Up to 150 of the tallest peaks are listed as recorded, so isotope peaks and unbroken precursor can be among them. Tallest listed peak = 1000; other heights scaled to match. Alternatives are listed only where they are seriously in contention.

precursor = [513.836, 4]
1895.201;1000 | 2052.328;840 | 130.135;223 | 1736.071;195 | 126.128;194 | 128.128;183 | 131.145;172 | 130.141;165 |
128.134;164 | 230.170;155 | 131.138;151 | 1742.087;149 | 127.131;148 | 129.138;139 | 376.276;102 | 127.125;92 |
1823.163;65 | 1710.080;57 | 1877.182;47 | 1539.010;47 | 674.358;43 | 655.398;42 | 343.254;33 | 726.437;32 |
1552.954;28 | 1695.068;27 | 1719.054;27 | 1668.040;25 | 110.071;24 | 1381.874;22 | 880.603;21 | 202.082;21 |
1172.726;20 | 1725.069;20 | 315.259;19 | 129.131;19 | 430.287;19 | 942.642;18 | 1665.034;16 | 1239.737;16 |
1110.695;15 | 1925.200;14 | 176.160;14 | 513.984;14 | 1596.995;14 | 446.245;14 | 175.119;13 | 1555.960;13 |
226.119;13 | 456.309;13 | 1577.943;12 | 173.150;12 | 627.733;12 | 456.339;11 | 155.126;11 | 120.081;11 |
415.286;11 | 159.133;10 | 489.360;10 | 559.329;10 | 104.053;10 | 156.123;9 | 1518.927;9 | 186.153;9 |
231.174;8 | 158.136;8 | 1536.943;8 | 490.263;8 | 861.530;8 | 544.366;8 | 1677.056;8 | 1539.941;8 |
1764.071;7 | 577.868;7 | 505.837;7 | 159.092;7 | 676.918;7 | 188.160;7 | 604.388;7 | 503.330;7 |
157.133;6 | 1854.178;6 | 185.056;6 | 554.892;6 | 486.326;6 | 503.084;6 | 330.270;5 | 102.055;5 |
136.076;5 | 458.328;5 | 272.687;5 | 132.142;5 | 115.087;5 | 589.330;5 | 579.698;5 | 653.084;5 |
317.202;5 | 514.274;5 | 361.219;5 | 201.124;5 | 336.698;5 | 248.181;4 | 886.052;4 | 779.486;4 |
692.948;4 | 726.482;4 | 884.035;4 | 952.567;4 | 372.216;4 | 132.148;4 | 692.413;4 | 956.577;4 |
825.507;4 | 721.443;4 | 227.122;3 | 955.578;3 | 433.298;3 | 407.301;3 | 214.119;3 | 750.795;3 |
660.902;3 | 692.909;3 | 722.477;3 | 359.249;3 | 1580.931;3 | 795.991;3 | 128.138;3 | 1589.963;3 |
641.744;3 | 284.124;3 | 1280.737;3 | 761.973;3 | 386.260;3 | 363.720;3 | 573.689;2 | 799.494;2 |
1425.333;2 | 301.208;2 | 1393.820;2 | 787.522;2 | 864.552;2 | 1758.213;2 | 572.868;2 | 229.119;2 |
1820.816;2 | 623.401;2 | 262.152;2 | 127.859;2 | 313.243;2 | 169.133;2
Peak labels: 376.28 (y1 +K[TMT6plex]), 880.60 (y3 +FK[TMT6plex]), 1110.70 (y5 +TE), 1239.74 (y6 +E), 1597.00 (y7 +K[TMT6plex]), 1710.08 (y8 +L), 343.25 (b1 +[TMT6plex]-I), 456.34 (b2 +L), 407.30 (b3(2+) +K[TMT6plex]), 942.64 (b4 +E), 1172.73 (b6 +TE), 1677.06 (b8 +FK[TMT6plex]), 359.25 (y1-NH3), 577.87 (b6-H2O(2+)), 315.26 (a1), 2052.33 (parent), 102.06 (immonium E), 120.08 (immonium F), 230.17 (whole tag), 126.13 (reporter ion), 127.13 (reporter ion), 127.13 (reporter ion), 128.13 (reporter ion), 128.13 (reporter ion), 128.14 (reporter ion), 129.13 (reporter ion), 129.14 (reporter ion), 130.14 (reporter ion), 130.14 (reporter ion), 131.14 (reporter ion), 131.15 (reporter ion), 132.14 (reporter ion+i), 132.15 (reporter ion+i), 231.17 (whole tag+i)
Best match: [TMT6plex]-ILK[TMT6plex]ETEFK[TMT6plex]K[TMT6plex]
Probability correct: 90%
Calculated monoisotopic mass: 2051.3166 Da
Protein's organism: Homo sapiens
Neutral mass: 2051.315 Da

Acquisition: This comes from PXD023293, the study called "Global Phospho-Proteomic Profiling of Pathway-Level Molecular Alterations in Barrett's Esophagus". Sample: Homo sapiens. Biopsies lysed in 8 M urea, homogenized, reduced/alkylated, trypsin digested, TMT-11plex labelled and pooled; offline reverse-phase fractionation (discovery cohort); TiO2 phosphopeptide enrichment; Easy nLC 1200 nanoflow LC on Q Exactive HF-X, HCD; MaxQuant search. Proteins were subjected to digestion with trypsin. Data acquired on Q Exactive HF-X. Note that fragments of known charge are reported as if singly charged.